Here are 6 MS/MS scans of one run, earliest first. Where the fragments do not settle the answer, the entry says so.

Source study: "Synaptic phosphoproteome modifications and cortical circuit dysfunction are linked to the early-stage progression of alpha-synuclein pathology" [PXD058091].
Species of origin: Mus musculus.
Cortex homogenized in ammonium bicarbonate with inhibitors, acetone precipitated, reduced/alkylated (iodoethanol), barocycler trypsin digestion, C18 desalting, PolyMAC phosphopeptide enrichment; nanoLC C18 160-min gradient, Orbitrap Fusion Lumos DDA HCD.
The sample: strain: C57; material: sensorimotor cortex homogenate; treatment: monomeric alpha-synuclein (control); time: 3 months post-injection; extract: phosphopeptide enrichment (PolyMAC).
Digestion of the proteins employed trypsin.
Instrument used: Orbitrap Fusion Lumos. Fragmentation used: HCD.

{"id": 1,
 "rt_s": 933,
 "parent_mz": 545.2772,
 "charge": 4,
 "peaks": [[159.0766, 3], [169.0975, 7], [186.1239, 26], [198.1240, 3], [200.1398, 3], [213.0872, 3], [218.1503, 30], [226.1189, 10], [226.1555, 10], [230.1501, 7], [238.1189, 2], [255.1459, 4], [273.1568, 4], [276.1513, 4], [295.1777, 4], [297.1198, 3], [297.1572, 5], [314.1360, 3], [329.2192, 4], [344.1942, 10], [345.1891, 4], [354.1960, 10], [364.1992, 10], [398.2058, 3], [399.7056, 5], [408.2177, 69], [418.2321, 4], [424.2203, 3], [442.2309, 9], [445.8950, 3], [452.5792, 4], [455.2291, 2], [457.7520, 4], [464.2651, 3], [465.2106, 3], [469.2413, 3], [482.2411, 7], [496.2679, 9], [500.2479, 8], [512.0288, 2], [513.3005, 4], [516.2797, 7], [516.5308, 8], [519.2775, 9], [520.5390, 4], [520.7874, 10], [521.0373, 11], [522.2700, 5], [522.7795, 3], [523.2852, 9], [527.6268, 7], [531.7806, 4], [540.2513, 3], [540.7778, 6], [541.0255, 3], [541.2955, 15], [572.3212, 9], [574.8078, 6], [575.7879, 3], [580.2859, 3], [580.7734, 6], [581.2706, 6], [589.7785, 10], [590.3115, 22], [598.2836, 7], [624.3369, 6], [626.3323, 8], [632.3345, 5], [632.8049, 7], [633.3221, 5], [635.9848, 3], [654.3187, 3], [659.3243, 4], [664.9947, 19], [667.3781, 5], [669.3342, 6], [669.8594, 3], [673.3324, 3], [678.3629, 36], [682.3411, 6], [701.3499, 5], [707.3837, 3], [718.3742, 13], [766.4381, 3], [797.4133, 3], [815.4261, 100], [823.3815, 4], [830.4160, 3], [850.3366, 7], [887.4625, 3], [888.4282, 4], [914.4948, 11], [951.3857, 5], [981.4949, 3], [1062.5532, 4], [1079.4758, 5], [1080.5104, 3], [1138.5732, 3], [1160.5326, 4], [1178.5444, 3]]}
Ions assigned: y2 (218.1503) | y4 (418.2321) | y5 (519.2775) | y6 (590.3115) | y7 (718.3742) | y8 (815.4261) | y8²⁺ (408.2177) | y9 (914.4948) | y9²⁺ (457.7520) | y11²⁺ (572.3212) | y13²⁺ (678.3629) | y13³⁺ (452.5792) | y15³⁺ (527.6268) | y18³⁺ (635.9848) | y19³⁺ (664.9947) | b2 (186.1239) | b3 (273.1568) | b4 (344.1942) | b8 (823.3815) | b12²⁺ (632.8049) | b13²⁺ (682.3411) | b13³⁺ (455.2291) | b16²⁺ (830.4160) | b19³⁺ (654.3187) | y2-H2O (200.1398) | y7-NH3 (701.3499) | y8-H2O (797.4133) | y8-NH3²⁺ (399.7056) | b2-NH3 (169.0975) | b3-H2O (255.1459) | b6-H3PO4 (500.2479) | b10-H3PO4²⁺ (469.2413) | b13-H2O²⁺ (673.3324) | prec-H3PO4⁴⁺ (520.7874) | prec-H2O⁴⁺ (540.7778) | prec-NH3⁴⁺ (541.0255) | internal-SA (159.0766) | internal-PQ-CO (198.1240) | internal-PD (213.0872) | internal-PQ (226.1189) | internal-PK (226.1555) | internal-TK (230.1501) | internal-PQA (297.1572) | internal-PDT (314.1360) | internal-TKV (329.2192) | internal-PQAT (398.2058) | internal-KPDT (442.2309) | internal-PDTKV (541.2955) | internal-PQATAE (598.2836) | internal-PKPDTK (667.3781) | prec-H3PO4⁴⁺ 13C (521.0373)
Proposed sequence: GKSASS(+79.97)PKPDTKVPQATAEAK
Confidence: leaning, 70%
Also possible: GKSAS(+79.97)SPKPDTKVPQATAEAK [doubtful, 25%]
Observed mass: 2177.080 Da

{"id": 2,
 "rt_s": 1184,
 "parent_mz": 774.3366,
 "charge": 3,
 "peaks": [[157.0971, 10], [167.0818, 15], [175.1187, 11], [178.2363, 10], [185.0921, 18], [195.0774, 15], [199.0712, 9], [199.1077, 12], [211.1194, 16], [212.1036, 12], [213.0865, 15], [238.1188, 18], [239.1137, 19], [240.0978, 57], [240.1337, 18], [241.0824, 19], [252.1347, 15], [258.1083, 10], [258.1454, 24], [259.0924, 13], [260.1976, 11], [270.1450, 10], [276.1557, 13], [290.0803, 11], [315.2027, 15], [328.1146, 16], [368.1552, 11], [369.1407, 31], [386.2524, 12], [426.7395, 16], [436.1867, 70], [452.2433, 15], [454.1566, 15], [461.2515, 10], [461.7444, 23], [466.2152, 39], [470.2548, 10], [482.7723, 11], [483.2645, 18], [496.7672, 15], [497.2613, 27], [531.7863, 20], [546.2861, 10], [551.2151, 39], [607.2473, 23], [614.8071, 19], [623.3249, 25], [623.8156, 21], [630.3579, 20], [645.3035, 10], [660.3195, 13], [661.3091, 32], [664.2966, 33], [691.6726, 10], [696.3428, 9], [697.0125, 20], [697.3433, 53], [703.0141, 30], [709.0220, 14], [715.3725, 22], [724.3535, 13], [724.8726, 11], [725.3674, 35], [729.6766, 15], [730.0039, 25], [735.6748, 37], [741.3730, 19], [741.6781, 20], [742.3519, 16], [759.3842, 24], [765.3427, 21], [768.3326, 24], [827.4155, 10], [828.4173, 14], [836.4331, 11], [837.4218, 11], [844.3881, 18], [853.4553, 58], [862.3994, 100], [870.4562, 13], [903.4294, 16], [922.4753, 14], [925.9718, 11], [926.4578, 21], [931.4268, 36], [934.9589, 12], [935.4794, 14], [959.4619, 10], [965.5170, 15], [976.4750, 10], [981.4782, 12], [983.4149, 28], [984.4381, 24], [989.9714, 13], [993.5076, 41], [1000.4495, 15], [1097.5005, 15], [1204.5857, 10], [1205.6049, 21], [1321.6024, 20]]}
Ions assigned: y2 (276.1557) | y3 (436.1867) | y4 (551.2151) | y5 (664.2966) | y6 (765.3427) | y7 (862.3994) | y10²⁺ (607.2473) | y2-H2O (258.1454) | y7-H2O (844.3881) | y8-H3PO4 (931.4268) | y8-H3PO4²⁺ (466.2152) | b2-H2O (239.1137) | b2-NH3 (240.0978) | b3-H2O (368.1552) | b3-NH3 (369.1407) | b6-NH3 (725.3674) | b7-NH3 (853.4553) | b7-H2O²⁺ (426.7395) | b8-H3PO4²⁺ (470.2548) | prec-H3PO4³⁺ (741.6781) | prec-H2O³⁺ (768.3326) | internal-TRK (386.2524)
Proposed sequence: QQEVTRKS(+79.97)APSS(+79.97)PTLDC(+57.02)EK
Confidence: leaning, 80%
Also possible: QQEVTRKS(+79.97)APS(+79.97)SPTLDC(+57.02)EK [doubtful, 10%]
Observed mass: 2319.988 Da

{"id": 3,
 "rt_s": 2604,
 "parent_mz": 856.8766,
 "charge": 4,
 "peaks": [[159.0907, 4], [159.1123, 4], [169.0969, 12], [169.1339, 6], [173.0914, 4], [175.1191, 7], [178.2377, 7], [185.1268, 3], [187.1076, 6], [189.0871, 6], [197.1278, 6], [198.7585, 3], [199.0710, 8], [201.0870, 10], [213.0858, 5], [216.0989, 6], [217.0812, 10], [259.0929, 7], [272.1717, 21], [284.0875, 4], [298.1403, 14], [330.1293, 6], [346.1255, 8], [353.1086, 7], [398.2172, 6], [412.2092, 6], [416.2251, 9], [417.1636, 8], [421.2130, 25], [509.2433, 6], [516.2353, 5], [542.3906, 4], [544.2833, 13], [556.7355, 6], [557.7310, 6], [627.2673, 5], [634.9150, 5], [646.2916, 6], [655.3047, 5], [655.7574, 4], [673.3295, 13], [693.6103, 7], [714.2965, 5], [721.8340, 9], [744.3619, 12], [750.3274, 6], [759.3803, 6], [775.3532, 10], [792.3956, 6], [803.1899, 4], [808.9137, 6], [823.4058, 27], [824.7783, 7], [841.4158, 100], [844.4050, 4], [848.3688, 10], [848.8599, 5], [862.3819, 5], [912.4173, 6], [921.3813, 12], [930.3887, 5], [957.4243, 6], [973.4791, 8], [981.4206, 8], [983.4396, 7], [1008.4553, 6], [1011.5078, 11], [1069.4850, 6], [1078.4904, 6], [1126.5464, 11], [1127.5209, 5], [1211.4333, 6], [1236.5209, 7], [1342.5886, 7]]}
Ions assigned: y1 (175.1191) | y2 (272.1717) | y4 (416.2251) | y5 (544.2833) | y6 (673.3295) | y7 (744.3619) | y8 (841.4158) | y8²⁺ (421.2130) | b2 (187.1076) | b5 (516.2353) | y4-H2O (398.2172) | y8-H2O (823.4058) | y8-H2O²⁺ (412.2092) | b2-H2O (169.0969) | b3-H2O (298.1403) | b6-H2O (627.2673) | b7-H2O (714.2965) | a2 (159.1123) | internal-EA-CO (173.0914) | internal-TS (189.0871) | internal-SE-H2O (199.0710) | internal-EA (201.0870) | internal-SQ (216.0989) | internal-SE (217.0812) | internal-EE (259.0929) | internal-EEA (330.1293) | internal-SEE (346.1255) | internal-SEEA (417.1636) | W immonium (159.0907)
Proposed sequence: VSEEAESQQWDTSKGDQVS(+79.97)QNGLPAEQGSPR
Confidence: doubtful, 30%
Also possible: VSEEAESQQWDTS(+79.97)KGDQVSQNGLPAEQGSPR [doubtful, 25%]; VSEEAES(+79.97)QQWDTSKGDQVSQNGLPAEQGSPR [doubtful, 20%]; VSEEAESQQWDT(+79.97)SKGDQVSQNGLPAEQGSPR [doubtful, 10%]; something unlisted [doubtful, 15%]
Observed mass: 3423.477 Da

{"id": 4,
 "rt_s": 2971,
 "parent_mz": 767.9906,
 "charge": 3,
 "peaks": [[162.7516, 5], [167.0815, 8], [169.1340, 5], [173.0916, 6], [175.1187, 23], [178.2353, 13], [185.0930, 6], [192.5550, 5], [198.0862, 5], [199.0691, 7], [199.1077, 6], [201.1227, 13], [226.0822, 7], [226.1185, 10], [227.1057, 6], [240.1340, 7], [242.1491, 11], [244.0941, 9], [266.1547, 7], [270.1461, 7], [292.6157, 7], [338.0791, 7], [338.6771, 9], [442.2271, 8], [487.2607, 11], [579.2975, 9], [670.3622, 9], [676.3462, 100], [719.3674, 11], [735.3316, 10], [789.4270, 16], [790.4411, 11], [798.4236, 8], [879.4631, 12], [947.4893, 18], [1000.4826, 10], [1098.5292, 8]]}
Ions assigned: y1 (175.1187) | y5 (579.2975) | y6 (676.3462) | y6²⁺ (338.6771) | y7 (789.4270) | y9 (947.4893) | b2 (242.1491) | prec-H3PO4³⁺ (735.3316) | internal-TA (173.0916) | internal-PT (199.1077) | internal-QD (244.0941)
Proposed sequence: LQDDADTDNT(+79.97)GESALPTMTAR
Confidence: tentative, 55%
Also possible: LQDDADT(+79.97)DNTGESALPTMTAR [doubtful, 30%]; something unlisted [doubtful, 15%]
Observed mass: 2300.950 Da

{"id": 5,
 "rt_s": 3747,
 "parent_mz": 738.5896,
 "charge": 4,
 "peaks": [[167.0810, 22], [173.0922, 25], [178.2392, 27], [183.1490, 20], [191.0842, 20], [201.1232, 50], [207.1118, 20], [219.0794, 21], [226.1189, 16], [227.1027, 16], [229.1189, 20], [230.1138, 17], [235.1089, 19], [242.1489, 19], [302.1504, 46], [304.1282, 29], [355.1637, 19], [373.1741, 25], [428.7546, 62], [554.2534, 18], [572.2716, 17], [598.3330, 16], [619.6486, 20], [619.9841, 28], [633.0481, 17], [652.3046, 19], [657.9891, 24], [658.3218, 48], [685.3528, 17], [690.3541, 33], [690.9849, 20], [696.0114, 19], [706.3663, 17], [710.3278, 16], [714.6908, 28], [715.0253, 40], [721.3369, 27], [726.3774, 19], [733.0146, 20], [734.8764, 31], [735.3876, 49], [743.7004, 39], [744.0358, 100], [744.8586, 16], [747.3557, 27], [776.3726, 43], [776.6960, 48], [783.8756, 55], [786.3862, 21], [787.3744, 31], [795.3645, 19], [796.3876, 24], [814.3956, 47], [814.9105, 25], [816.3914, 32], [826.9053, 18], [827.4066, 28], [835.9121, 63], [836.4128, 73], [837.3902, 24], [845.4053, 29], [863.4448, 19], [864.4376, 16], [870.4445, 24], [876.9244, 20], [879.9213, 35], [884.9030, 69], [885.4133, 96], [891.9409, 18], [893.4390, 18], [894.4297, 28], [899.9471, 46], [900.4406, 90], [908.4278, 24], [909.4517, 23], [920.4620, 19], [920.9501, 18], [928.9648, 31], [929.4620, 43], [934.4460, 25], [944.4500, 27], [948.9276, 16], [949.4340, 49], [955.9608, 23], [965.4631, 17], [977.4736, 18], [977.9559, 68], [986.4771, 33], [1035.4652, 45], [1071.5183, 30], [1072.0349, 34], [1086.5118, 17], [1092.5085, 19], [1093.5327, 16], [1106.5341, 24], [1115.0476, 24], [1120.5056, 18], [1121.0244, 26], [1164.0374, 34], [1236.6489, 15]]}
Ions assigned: y7²⁺ (428.7546) | y14²⁺ (783.8756) | y16²⁺ (884.9030) | y17²⁺ (934.4460) | y18²⁺ (977.9559) | y18³⁺ (652.3046) | y19²⁺ (1035.4652) | y21³⁺ (747.3557) | y22²⁺ (1164.0374) | b2 (173.0922) | y11-H3PO4²⁺ (598.3330) | y16-H3PO4²⁺ (835.9121) | y18-H3PO4²⁺ (928.9648) | y19-H3PO4²⁺ (986.4771) | y22-H3PO4²⁺ (1115.0476) | b3-H2O (302.1504) | internal-SGLD (373.1741) | y16-H3PO4²⁺ 13C (836.4128) | y18-H3PO4²⁺ 13C (929.4620)
Proposed sequence: ATFSSMSGLDSVSDSGEGRGS(+79.97)PLREVSR
Confidence: leaning, 80%
Also possible: ATFSSMSGLDSVSDS(+79.97)GEGRGSPLREVSR [doubtful, 10%]
Observed mass: 2950.329 Da

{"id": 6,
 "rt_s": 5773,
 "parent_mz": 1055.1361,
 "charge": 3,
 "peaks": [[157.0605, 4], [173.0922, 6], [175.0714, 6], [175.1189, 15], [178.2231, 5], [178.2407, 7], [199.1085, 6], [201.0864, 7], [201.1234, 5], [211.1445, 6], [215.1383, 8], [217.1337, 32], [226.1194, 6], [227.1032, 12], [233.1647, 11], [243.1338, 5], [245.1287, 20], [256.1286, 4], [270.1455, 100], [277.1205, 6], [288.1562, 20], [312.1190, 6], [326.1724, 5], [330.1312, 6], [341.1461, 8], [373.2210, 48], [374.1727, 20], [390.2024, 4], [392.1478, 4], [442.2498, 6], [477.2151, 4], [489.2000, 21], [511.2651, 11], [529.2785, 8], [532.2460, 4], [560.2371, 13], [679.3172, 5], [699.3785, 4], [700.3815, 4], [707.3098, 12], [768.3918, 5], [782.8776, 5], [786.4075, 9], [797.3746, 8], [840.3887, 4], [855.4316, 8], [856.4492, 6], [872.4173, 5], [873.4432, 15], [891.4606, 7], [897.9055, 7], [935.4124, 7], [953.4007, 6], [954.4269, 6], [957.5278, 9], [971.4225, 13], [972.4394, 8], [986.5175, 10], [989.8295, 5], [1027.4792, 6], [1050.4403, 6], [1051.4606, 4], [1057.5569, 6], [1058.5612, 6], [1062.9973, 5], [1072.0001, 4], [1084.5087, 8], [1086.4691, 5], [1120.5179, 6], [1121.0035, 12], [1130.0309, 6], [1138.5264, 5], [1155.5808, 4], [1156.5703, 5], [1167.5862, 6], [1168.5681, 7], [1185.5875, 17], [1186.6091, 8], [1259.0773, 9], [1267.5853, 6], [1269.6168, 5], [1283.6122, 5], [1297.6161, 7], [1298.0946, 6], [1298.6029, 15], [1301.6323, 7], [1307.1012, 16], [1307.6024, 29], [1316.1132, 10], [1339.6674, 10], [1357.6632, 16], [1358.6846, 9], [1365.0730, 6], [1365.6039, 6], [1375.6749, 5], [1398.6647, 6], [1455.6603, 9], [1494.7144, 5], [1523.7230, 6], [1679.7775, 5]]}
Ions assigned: y1 (175.1189) | y3 (373.2210) | y9 (971.4225) | y10 (1084.5087) | y12 (1283.6122) | y14 (1455.6603) | y16²⁺ (840.3887) | y21²⁺ (1121.0035) | y25²⁺ (1365.0730) | b2 (175.0714) | b3 (288.1562) | y5-H3PO4 (529.2785) | y7-H3PO4 (699.3785) | y8-H3PO4 (786.4075) | y9-H3PO4 (873.4432) | y9-H2O (953.4007) | y9-H2O²⁺ (477.2151) | y10-H3PO4 (986.5175) | y11-H3PO4 (1057.5569) | y11-NH3 (1138.5264) | y14-H3PO4 (1357.6632) | y15-H3PO4 (1494.7144) | y21-H3PO4²⁺ (1072.0001) | y24-H3PO4²⁺ (1267.5853) | y25-H3PO4²⁺ (1316.1132) | b2-H2O (157.0605) | b3-H2O (270.1455) | internal-PFE (374.1727) | internal-FED (392.1478) | internal-PFED (489.2000) | internal-PFEDA (560.2371) | internal-PFEDAF (707.3098) | y11-H3PO4 13C (1058.5612)
Proposed sequence: SSLFPFEDAFLDDSHGDQALSSGLSS(+79.97)PTR
Confidence: fairly confident, 90%
Also possible: SSLFPFEDAFLDDSHGDQALSSGLS(+79.97)SPTR [doubtful, 5%]
Modifications: phosphorylation on S26
Error: +1.4 ppm
Explained intensity: 46%
Observed mass: 3162.386 Da